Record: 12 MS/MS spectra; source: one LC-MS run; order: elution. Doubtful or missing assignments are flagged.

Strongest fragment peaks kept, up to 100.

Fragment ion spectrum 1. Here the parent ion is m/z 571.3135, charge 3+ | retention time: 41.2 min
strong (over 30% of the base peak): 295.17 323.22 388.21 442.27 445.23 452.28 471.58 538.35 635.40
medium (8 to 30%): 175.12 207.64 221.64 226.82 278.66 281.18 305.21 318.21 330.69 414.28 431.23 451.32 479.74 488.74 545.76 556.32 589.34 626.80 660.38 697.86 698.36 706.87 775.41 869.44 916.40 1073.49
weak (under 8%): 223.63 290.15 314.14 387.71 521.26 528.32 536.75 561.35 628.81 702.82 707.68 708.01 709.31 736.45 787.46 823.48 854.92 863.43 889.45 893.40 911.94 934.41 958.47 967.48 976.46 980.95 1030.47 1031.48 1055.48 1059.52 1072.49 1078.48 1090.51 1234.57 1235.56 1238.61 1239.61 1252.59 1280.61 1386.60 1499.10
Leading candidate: (tmtpro)-FHADNSTPSK(tmtpro)
Confidence: firm
Monoisotopic mass: 1710.9186 Da
Protein: Putative esterase/lipase (Bd0737, Q6MPV3)
Order not fixed by the main ion series: none
Marked peaks:
295.17	b2^2+
305.21	whole tag
318.21	y3^2+
330.69	b3^2+
388.21	b4^2+
445.23	b5^2+
451.32	y1
452.28	b1
479.74	b6-H2O^2+
488.74	b6^2+
538.35	y2
561.35	a2
589.34	b2
635.40	y3
660.38	b3
736.45	y4
775.41	b4
823.48	y5
889.45	b5
958.47	b6-H2O
1059.52	b7-H2O

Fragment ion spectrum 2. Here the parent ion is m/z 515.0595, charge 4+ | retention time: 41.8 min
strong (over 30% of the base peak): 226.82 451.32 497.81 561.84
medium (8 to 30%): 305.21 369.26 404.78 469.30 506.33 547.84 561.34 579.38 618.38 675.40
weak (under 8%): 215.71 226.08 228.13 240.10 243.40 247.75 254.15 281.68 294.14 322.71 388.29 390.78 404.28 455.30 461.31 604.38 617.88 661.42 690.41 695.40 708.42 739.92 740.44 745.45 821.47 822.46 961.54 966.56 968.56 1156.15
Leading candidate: (tmtpro)-K(tmtpro)AEGQLNEQK(tmtpro)
Confidence: firm
Monoisotopic mass: 2056.2098 Da
Protein: TIGR03545 family protein (Bd2946, Q6MJ40)
Order not fixed by the main ion series: none
Marked peaks:
228.13	int. LN
281.68	y2-NH3^2+
305.21	whole tag
369.26	b1^2+
404.78	b2^2+
451.32	y1
469.30	b3^2+
497.81	b4^2+
561.84	b5^2+
579.38	y2
618.38	b6^2+
675.40	b7^2+
690.41	y3-H2O
708.42	y3
739.92	b8^2+
822.46	y4

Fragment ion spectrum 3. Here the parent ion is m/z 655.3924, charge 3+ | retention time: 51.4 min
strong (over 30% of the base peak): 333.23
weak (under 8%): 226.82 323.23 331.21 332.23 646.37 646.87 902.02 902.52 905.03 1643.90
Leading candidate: (tmtpro)-ELDYK(tmtpro)GGAAK(tmtpro)
Confidence: tentative
Marked peaks: no assignments

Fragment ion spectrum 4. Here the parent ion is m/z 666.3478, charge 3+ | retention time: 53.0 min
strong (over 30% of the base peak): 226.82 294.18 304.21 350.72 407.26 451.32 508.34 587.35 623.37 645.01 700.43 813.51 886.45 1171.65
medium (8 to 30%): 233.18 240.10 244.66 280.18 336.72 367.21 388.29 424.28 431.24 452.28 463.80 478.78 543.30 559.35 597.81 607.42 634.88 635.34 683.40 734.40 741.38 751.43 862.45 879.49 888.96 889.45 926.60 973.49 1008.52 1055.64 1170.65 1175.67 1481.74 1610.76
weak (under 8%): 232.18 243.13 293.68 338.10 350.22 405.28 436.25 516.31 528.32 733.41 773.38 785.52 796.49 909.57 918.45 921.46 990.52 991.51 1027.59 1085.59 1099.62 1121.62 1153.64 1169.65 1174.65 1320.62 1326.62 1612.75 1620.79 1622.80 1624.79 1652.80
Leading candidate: (tmtpro)-FPDM(ox)TEAYDK(tmtpro)R
Confidence: good
Monoisotopic mass: 1996.0221 Da
Order not fixed by the main ion series: P2-T5, A7-D9, K10-R11
Marked peaks:
304.21	y2^2+
424.28	a1
452.28	b1
478.78	y5^2+
543.30	y6^2+
607.42	y2
645.01	precursor-CH4SO^3+
741.38	y10-CH4SO^2+
773.38	y10^2+
1085.59	y6
1326.62	b9-CH4SO

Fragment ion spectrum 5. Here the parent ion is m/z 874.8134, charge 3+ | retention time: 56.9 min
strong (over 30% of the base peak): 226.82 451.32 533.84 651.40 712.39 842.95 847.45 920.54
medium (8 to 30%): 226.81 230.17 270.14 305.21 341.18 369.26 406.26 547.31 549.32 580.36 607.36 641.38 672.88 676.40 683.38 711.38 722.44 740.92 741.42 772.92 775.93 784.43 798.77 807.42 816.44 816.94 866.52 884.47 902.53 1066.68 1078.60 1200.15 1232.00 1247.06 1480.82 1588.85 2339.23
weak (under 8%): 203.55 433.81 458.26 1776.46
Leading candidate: (tmtpro)-K(tmtpro)ITDM(ox)MAESAPTAAEK(tmtpro)
Confidence: good
Monoisotopic mass: 2621.4226 Da
Protein: Flagellar motor switch protein FliG C-terminal domain-containing protein (B9G79_14110, A0A1Z3NB04)
Order not fixed by the main ion series: I2-D4, A7-E8, P11-T12
Marked peaks:
270.14	int. APT
305.21	whole tag
341.18	int. APTA
369.26	b1^2+
451.32	y1
533.84	b4^2+
580.36	y2
607.36	b5^2+
651.40	y3
672.88	b6^2+
722.44	y4
772.92	b8^2+
807.42	b9-H2O^2+
816.44	b9^2+
816.94	b9^2+ 13C
842.95	b10-H2O^2+
902.53	y6-H2O
920.54	y6
1066.68	b4
1078.60	y8
1480.82	b8-CH4SO

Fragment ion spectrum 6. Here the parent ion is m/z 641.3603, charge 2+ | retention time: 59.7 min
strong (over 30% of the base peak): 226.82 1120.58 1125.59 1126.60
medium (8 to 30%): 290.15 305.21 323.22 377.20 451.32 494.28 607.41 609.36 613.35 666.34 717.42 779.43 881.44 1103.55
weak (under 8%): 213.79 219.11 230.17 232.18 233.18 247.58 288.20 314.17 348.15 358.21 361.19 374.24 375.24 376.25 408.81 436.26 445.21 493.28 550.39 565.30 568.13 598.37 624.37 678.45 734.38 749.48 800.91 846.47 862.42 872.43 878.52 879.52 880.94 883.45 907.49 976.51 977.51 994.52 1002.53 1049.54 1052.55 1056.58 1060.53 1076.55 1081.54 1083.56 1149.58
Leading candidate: (tmtpro)-METIQSLR
Confidence: good
Monoisotopic mass: 1280.7083 Da
Protein: chorismate mutase (Bd0925, Q6MPD2)
Order not fixed by the main ion series: L7-R8
Marked peaks:
288.20	y2
305.21	whole tag
358.21	y3-NH3
375.24	y3
436.26	b1
565.30	b2
598.37	y5-H2O
666.34	b3
717.42	y6
779.43	b4
846.47	y7
907.49	b5
976.51	b6-H2O
994.52	b6

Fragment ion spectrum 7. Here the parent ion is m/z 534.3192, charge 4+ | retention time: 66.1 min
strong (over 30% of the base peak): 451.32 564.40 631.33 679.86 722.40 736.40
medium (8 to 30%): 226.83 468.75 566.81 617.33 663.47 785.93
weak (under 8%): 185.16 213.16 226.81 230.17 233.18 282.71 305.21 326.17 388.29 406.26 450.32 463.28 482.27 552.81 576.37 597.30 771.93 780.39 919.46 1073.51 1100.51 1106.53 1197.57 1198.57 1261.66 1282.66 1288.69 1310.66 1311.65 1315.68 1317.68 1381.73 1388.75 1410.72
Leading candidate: (tmtpro)-TGAMDRPVEPIVIK(tmtpro)
Confidence: firm
Monoisotopic mass: 2133.2477 Da
Protein: Peptidyl-prolyl cis-trans isomerase (ppiA, Q6MRB4)
Order not fixed by the main ion series: A3-D5, P7-V8
Marked peaks:
185.16	int. IV-CO
213.16	int. IV
282.71	y2^2+
305.21	whole tag
326.17	int. PVE
406.26	b1
451.32	y1
463.28	b2
468.75	b6^2+
482.27	int. RPVE
564.40	y2
566.81	b8^2+
631.33	b9^2+
663.47	y3
679.86	b10^2+
736.40	b11^2+
780.39	b5
785.93	b12^2+
919.46	b6-NH3
1261.66	b9

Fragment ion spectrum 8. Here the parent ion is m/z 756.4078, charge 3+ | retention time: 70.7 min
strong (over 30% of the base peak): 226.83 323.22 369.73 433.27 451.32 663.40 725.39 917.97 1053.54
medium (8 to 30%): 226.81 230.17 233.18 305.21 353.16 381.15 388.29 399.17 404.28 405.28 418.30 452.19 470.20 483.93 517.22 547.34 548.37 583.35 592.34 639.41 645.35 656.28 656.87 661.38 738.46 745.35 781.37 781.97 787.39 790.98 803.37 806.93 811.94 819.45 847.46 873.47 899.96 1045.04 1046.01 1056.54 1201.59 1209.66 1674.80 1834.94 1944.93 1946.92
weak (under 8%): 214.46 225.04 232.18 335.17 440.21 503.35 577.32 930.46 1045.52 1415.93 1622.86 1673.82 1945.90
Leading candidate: (tmtpro)-QPDLNWENLDMRK(tmtpro)
Confidence: good
Monoisotopic mass: 2266.2025 Da
Protein: Alpha-amylase (malA, Q6MKU9)
Order not fixed by the main ion series: P2-D3, L4-W6, E7-D10, M11-R12
Marked peaks:
305.21	whole tag
369.73	y3^2+
405.28	a1
433.27	b1
440.21	int. PDLN
451.32	y1
645.35	b3
738.46	y3
811.94	y10^2+
917.97	y12^2+
1209.66	y7
1622.86	y10
1834.94	y12

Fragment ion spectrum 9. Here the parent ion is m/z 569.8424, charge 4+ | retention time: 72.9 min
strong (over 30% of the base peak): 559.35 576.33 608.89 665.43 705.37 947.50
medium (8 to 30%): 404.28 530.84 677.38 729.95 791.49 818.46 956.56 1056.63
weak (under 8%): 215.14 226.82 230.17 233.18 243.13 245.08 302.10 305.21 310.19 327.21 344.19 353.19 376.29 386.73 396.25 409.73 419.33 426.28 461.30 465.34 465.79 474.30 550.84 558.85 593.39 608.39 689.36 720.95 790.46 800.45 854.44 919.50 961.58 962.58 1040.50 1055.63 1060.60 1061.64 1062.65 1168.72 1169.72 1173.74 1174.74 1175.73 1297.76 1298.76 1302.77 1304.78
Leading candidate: (tmtpro)-VGDEIEIIGIRPTQK(tmtpro)
Confidence: firm
Monoisotopic mass: 2275.3397 Da
Protein: Elongation factor Tu (tuf, A0A150WGC6)
Order not fixed by the main ion series: I8-K15
Marked peaks:
215.14	int. EI-CO
243.13	int. EI
245.08	int. DE
302.10	int. GDE
305.21	whole tag
327.21	int. GIR
376.29	a1
404.28	b1
461.30	b2
576.33	b3
608.89	y8^2+
665.43	y9^2+
677.38	a4
705.37	b4
720.95	y10-H2O^2+
729.95	y10^2+
790.46	a5
800.45	b5-H2O
818.46	b5
919.50	a6
947.50	b6

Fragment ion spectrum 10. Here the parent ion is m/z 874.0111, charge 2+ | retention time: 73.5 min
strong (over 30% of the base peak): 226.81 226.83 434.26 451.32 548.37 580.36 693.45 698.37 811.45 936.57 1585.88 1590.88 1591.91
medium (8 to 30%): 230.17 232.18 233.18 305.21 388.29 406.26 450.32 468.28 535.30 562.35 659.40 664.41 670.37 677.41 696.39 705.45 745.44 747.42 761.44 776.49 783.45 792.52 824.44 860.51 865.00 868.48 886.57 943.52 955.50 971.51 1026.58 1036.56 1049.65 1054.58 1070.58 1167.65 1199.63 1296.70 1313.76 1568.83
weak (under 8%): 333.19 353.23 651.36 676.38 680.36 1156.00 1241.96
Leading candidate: (tmtpro)-ETYIGSVLEK(tmtpro)
Confidence: firm
Monoisotopic mass: 1746.0060 Da
Protein: ABC-type Fe3+-siderophores transport systems (fecB, Q6MKK3)
Order not fixed by the main ion series: none
Marked peaks:
305.21	whole tag
406.26	a1
434.26	b1
451.32	y1
535.30	b2
562.35	y2-H2O
580.36	y2
670.37	a3
680.36	b3-H2O
693.45	y3
698.37	b3
783.45	a4
792.52	y4
811.45	b4
865.00	precursor-H2O^2+
868.48	b5
936.57	y6
955.50	b6
1026.58	a7
1036.56	b7-H2O
1049.65	y7
1054.58	b7
1167.65	b8
1296.70	b9
1313.76	y9

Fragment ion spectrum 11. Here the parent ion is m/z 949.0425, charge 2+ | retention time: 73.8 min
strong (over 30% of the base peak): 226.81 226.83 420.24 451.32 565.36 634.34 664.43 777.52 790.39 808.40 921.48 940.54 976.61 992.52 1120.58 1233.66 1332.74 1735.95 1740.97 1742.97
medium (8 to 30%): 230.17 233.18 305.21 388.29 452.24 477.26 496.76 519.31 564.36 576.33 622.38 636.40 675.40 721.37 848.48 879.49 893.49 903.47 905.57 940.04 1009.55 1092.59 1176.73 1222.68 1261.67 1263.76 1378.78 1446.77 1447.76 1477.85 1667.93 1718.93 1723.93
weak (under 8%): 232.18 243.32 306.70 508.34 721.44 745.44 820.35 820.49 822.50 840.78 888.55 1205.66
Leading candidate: (tmtpro)-DVDSSIAQIVNK(tmtpro)
Confidence: good
Monoisotopic mass: 1896.0813 Da
Protein: Similar to cell wall-associated protein wapA (Bd0109, Q6MRH5)
Order not fixed by the main ion series: none
Marked peaks:
305.21	whole tag
420.24	b1
451.32	y1
519.31	b2
565.36	y2
634.34	b3
664.43	y3
721.37	b4
777.52	y4
790.39	b5-H2O
808.40	b5
888.55	y5-NH3
893.49	a6
903.47	b6-H2O
905.57	y5
921.48	b6
940.04	precursor-H2O^2+
940.54	precursor-NH3^2+
976.61	y6
992.52	b7
1092.59	a8
1120.58	b8
1176.73	y8
1205.66	a9
1233.66	b9
1263.76	y9
1332.74	b10
1378.78	y10
1446.77	b11
1477.85	y11

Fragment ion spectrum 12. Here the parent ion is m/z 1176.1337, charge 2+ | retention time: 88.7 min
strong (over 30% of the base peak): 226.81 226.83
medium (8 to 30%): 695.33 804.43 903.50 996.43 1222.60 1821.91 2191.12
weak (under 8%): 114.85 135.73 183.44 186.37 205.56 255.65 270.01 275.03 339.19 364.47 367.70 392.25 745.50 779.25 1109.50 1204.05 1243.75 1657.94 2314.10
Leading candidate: (tmtpro)-SGMDGEDLILIVPQGTVFR
Confidence: good
Monoisotopic mass: 2350.2527 Da
Protein: GTPase Obg (obg, Q6MGS5)
Order not fixed by the main ion series: G2-D4, G5-D7, P13-R19
Marked peaks:
392.25	b1
695.33	b4
804.43	y7
903.50	y8
996.43	b7
1109.50	b8
1222.60	b9

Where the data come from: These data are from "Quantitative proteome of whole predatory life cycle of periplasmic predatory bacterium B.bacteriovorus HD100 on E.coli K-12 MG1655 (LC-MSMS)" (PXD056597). Sample organism: Bdellovibrio bacteriovorus HD100. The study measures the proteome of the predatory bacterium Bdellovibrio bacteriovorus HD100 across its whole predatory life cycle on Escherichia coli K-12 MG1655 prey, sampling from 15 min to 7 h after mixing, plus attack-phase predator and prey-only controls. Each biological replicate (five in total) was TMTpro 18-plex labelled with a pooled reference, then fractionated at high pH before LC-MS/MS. Recorded for this sample: strain: HD100 and K-12 MG1655; material: cell pellet; genotype: wild type; medium: Ca/HEPES buffer. Proteins were cut into peptides with trypsin. Acquisition was done on Orbitrap Fusion Lumos.